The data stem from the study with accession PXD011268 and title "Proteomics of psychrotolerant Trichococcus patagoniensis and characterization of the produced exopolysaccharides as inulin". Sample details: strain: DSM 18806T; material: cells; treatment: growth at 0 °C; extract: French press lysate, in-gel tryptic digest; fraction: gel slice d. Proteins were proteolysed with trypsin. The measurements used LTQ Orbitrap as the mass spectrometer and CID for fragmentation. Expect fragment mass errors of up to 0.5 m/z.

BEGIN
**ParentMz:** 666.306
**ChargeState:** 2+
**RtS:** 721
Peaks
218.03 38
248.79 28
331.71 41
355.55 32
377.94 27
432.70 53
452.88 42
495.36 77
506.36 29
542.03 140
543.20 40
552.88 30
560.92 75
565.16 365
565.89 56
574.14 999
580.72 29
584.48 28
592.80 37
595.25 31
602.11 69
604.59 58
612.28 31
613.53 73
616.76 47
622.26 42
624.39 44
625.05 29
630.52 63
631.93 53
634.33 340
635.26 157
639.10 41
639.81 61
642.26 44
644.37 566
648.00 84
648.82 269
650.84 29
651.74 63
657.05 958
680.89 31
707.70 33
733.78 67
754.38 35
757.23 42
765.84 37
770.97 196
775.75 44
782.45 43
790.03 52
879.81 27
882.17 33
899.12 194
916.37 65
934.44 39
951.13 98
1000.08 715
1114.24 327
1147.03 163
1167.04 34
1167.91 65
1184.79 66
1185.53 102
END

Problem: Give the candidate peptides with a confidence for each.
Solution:
1. AIM[Oxidation]TQM[Oxidation]ENYAK (prob. 0.99)

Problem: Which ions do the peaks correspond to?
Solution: y2 (218.03) | y6 (770.97) | y7 (899.12) | y8 (1000.08) | y9 (1147.03) | y9++ (574.14) | b5 (560.92) | b8 (951.13) | b9 (1114.24) | b10 (1185.53) | y7-NH3 (882.17) | y9-H2O++ (565.16) | prec-H2O++ (657.05)

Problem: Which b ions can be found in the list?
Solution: b5, b8, b9 and b10.

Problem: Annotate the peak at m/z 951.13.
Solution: The ion b8 gives the peak at m/z 951.13; it corresponds to the first 8 residues (AIMTQMEN), charge 1+.